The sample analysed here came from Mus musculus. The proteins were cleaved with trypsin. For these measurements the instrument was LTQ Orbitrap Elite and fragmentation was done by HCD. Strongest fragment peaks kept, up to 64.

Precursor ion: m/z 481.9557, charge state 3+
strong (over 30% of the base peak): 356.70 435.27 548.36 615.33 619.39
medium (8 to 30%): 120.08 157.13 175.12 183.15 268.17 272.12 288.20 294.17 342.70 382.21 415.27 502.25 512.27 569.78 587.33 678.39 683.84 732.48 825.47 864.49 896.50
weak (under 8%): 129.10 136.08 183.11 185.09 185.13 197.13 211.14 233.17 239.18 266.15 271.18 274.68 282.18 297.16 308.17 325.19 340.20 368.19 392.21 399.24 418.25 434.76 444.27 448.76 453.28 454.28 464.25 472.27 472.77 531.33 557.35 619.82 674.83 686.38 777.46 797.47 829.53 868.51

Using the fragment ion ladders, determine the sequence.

The precursor's neutral mass is 1442.845 Da, given m/z 481.9557 and charge 3+.

y series, read from the C-terminus, beginning at water plus a proton (19.018):
y1 175.12: +156.10 = R
y2 288.20: +113.08 = L/I
y3 435.27: +147.07 = F
y4 548.36: +113.09 = L/I
y5 619.39: +71.03 = A
y6 732.48: +113.09 = L/I
y7 829.53: +97.05 = P
Gap from the last y ion to MH+: 614.32 = residues left unassigned

Stepping through the b ions from the N-terminus, beginning from a proton (1.007):
b 399.24: +398.23 = residues left unassigned
b 502.25: +103.01 = C
b 615.33: +113.08 = L/I
b 825.47: +210.14 = maybe L/I + P; order not shown
b 896.50: +71.03 = A

Result: [gap 398.23]CLPLALFLR, incomplete where a mass is shown. L = Leu or Ile.

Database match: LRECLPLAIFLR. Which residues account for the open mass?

398.23 Da is LRE, whose residues add up to 398.228.
The whole peptide comes to 1442.843 Da, against 1442.845 measured.

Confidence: 0.99
Annotated peaks: [(120.08, "Imm-F"), (157.13, "internal LA-CO"), (175.12, "y1"), (183.15, "internal LP-CO"), (185.13, "internal LA"), (211.14, "internal LP"), (271.18, "y2-NH3"), (274.68, "y4++"), (282.18, "internal PLA"), (288.20, "y2"), (308.17, "b5++"), (356.70, "b6++"), (382.21, "b3-NH3"), (399.24, "b3"), (415.27, "y7++"), (418.25, "y3-NH3"), (435.27, "y3"), (448.76, "b8++"), (502.25, "b4"), (531.33, "y4-NH3"), (548.36, "y4"), (587.33, "a5"), (615.33, "b5"), (619.39, "y5"), (732.48, "y6"), (797.47, "a7"), (825.47, "b7"), (829.53, "y7"), (868.51, "a8"), (896.50, "b8")]